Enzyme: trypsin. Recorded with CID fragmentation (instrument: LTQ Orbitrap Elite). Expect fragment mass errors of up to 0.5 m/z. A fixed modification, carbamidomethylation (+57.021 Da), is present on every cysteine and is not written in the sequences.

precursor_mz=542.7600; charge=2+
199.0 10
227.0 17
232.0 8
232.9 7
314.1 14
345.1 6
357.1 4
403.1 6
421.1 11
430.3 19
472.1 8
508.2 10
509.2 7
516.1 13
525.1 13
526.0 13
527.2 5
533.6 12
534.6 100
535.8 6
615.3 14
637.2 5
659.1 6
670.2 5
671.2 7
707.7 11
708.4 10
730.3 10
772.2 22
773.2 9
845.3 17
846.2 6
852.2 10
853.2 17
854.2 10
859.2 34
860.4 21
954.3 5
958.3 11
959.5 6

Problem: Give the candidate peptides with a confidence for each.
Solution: MTDTQYIGR - confident

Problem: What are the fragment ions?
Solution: 232.0 is y2, 345.1 is y3, 421.1 is a4, 508.2 is y4, 533.6 is p-H2O++, 534.6 is p-NH3++, 852.2 is y7, 853.2 is b7, 854.2 is b7 isotope